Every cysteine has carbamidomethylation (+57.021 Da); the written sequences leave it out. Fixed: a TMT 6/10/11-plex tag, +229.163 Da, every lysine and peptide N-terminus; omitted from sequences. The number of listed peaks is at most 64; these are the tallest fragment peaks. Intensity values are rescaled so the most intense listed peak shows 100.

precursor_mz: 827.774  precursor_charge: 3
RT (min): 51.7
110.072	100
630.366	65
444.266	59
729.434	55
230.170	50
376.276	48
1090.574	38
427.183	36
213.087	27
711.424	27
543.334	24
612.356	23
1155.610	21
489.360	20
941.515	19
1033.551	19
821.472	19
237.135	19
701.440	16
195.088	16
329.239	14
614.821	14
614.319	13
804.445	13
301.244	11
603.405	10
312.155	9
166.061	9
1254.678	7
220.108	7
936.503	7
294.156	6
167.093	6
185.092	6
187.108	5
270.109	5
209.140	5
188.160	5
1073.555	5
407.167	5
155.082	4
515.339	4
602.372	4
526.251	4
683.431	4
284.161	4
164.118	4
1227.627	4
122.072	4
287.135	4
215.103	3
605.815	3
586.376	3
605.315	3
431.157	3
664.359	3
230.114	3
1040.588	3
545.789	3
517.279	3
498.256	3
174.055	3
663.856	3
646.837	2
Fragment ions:
immonium H 110.072
b4+ 630.366
b2+ 444.266
b5+ 729.434
whole tag 230.170
y1+ 376.276
y7+ 1090.574
PDVD internal 427.183
PD internal 213.087
b5-H2O+ 711.424
b3+ 543.334
b4-H2O+ 612.356
b9+ 1155.610
y2+ 489.360
b7+ 941.515
y6+ 1033.551
y4+ 821.472
VH internal 237.135
a5+ 701.440
HG internal 195.088
b1+ 329.239
y8++ M+1 614.821
y8++ 614.319
y4-NH3+ 804.445
a1+ 301.244
y3+ 603.405
VPD internal 312.155
b10+ 1254.678
y5+ 936.503
VHG internal 294.156
HG-CO internal 167.093
PD-CO internal 185.092
VS internal 187.108
GPD internal 270.109
VH-CO internal 209.140
y7-NH3+ 1073.555
HGPD internal 407.167
GP internal 155.082
a3+ 515.339
a4+ 602.372
PDVDV internal 526.251
SVP internal 284.161
y8+ 1227.627
DV internal 215.103
y8-H2O++ M+1 605.815
y3-NH3+ 586.376
y8-H2O++ 605.315
PDW[Dioxidation] internal 431.157
y9++ M+1 664.359
b8+ 1040.588
y7++ 545.789
y6++ 517.279
y9++ 663.856
Suggested sequence: VDVSVPDVDVHGPDW[Dioxidation]NLK - 0.90
Mods: dioxidation on W15; Elemental formula: C105[13C]8H175N25[15N]2O35; Intensity explained: 95%; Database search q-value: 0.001; Protein: AHNAK nucleoprotein (Ahnak, E9Q616); Organism: Mus musculus; Residues whose order the peaks leave open: P6-D7

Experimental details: The sample was taken from Mus musculus. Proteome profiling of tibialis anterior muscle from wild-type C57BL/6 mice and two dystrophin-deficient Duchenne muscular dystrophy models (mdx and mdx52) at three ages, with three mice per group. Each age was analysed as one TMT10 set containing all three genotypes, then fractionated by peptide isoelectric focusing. Digestion: trypsin. Mass spectrometer Q Exactive, fragmentation HCD.